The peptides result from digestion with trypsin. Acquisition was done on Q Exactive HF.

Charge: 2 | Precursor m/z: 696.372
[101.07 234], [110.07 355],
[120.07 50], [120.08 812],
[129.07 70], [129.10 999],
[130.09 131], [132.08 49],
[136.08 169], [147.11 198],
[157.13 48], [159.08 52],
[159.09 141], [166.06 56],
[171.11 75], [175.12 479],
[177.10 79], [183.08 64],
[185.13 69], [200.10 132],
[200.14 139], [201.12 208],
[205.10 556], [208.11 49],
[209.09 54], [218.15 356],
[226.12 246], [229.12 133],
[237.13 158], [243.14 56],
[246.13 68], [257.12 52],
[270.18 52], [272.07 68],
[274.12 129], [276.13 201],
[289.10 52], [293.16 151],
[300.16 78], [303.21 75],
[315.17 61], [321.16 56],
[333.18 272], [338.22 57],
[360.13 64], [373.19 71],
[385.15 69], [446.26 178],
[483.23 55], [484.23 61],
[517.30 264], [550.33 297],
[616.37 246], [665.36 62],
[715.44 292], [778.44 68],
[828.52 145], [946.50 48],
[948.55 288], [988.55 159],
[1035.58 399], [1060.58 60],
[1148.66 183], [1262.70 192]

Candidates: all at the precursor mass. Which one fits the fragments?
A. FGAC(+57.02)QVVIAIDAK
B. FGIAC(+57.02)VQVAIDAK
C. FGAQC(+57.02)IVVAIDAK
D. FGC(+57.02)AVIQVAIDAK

C

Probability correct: 0.99
Labelled peaks:
129.10,y1-H2O
120.08,imm(F)
205.10,b2
218.15,y2
715.44,y7
333.18,y3
517.30,y5
616.37,y6
101.07,imm(Q)
201.12,y2-NH3
276.13,b3
147.11,y1
446.26,y4
988.55,y9
828.52,y8
200.14,y2-H2O
130.09,y1-NH3
177.10,a2
300.16,int(AID)
373.19,int(C(+57.02)IV)
360.13,int(AQC(+57.02))
315.17,y3-H2O
270.18,int(VVA)
257.12,int(GAQ)
946.50,b9